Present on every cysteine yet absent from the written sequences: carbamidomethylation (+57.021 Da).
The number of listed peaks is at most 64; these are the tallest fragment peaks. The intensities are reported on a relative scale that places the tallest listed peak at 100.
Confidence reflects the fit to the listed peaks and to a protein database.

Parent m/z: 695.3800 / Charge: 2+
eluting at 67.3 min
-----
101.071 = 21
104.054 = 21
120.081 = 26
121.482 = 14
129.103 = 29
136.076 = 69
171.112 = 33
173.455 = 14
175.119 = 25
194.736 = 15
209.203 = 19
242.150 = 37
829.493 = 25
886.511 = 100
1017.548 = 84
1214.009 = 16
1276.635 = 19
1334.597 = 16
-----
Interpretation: LGAMMGPLILMSR
Confidence in the match: probable
Mass error: +8.1 ppm
Explained intensity: 59%
Cleavages seen: 7 of 12
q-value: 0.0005
Protein: Solute carrier family 22 member 11 (SLC22A11, Q9NSA0)
Neutral mass: 1388.745 Da
Annotated peaks:
ion	m/z
immonium M	104.054
b2+	171.112
y1+	175.119
b3+	242.150
y7+	829.493
y8+	886.511
y9+	1017.548
y12+	1276.635

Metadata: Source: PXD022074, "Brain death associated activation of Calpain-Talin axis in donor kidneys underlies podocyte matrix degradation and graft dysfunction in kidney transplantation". The sample is from Homo sapiens. Recorded for this sample: run type: fraction series; material: kidney cortex biopsy, pooled; fraction: gel slice 05. Digestion enzyme: trypsin. The peptides were measured on Q Exactive HF.